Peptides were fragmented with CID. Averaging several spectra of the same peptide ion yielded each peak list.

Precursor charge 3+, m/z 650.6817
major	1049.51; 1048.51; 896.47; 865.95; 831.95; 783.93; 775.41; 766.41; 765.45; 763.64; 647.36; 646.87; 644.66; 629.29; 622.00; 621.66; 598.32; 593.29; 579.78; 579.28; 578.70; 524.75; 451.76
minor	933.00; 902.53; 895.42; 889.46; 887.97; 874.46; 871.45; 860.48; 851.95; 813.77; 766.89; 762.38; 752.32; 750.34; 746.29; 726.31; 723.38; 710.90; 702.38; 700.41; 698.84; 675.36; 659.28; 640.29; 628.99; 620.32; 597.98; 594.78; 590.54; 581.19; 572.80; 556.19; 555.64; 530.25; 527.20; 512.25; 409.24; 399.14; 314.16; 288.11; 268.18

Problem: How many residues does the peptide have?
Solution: Residues: 17.

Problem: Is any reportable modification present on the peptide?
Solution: No reportable modification.

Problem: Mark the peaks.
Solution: 765.45 y7+, 902.53 y8+, 451.76 y8++, 646.87 y11++, 710.90 y12++, 775.41 y13++, 831.95 y14++, 896.47 y15++, 597.98 y15+++, 621.66 y16+++, 288.11 b3+, 530.25 b5+, 1048.51 b9+, 524.75 b9++, 593.29 b10++, 874.46 b15++, 702.38 y12-NH3++, 766.41 y13-H2O++, 766.89 y13-NH3++, 887.97 y15-NH3++, 512.25 b5-H2O+, 640.29 b6-H2O+, 865.95 b15-NH3++, 644.66 prec-H2O+++, 314.16 internal-AEL, 622.00 y16+++ M+1, 1049.51 b9+ M+1

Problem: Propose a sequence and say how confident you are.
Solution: SAELEQRPHHPVRPIPS - 99%